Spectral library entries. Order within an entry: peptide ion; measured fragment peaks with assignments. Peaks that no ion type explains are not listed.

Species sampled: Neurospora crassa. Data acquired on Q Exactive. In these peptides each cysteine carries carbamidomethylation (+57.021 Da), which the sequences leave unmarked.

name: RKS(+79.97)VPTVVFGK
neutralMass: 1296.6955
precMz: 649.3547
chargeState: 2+
ms2:
  - MZ: 996.596
    height: 7
    label: "b9-H3PO4+"
  - MZ: 849.533
    height: 17
    label: "b8-H3PO4+"
  - MZ: 750.465
    height: 12
    label: "b7-H3PO4+"
  - MZ: 747.435
    height: 7
    label: "y7+"
  - MZ: 600.370
    height: 32
    label: "prec-H3PO4++"
  - MZ: 453.293
    height: 22
    label: "b4-H3PO4+"
  - MZ: 450.272
    height: 10
    label: "y4+"
  - MZ: 375.735
    height: 15
    label: "b7-H3PO4++"
  - MZ: 354.225
    height: 11
    label: "b3-H3PO4+"
  - MZ: 351.204
    height: 49
    label: "y3+"
  - MZ: 285.204
    height: 12
    label: "b2+"
  - MZ: 204.135
    height: 52
    label: "y2+"
  - MZ: 186.124
    height: 15
    label: "y2-H2O+"
  - MZ: 147.113
    height: 47
    label: "y1+"
  - MZ: 130.087
    height: 29
    label: "y1-NH3+"
  - MZ: 129.103
    height: 100
    label: "y1-H2O+"
  - MZ: 120.081
    height: 63
    label: "F immonium"
  - MZ: 112.087
    height: 14
    label: "R-NH3 immonium"
Estimated confidence: very strong, 98%

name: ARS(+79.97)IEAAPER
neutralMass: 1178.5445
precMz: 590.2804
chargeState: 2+
ms2:
  - MZ: 855.433
    height: 7
    label: "y8-H3PO4+ M+1"
  - MZ: 854.441
    height: 19
    label: "y8-H3PO4+"
  - MZ: 785.414
    height: 12
    label: "y7+"
  - MZ: 681.374
    height: 11
    label: "b7-H3PO4+"
  - MZ: 672.335
    height: 12
    label: "y6+"
  - MZ: 543.288
    height: 20
    label: "y5+"
  - MZ: 541.293
    height: 100
    label: "prec-H3PO4++"
  - MZ: 472.253
    height: 8
    label: "y4+"
  - MZ: 410.252
    height: 6
    label: "b4-H3PO4+"
  - MZ: 401.217
    height: 12
    label: "y3+"
  - MZ: 384.186
    height: 20
    label: "y3-NH3+"
  - MZ: 298.141
    height: 11
    label: "internal-APE"
  - MZ: 297.166
    height: 12
    label: "b3-H3PO4+"
  - MZ: 228.147
    height: 12
    label: "b2+"
  - MZ: 211.119
    height: 30
    label: "b2-NH3+"
  - MZ: 175.119
    height: 73
    label: "y1+"
  - MZ: 158.092
    height: 12
    label: "y1-NH3+"
  - MZ: 112.087
    height: 13
    label: "R-NH3 immonium"
  - MZ: 102.056
    height: 6
    label: "E immonium"
Estimated confidence: very strong, 99%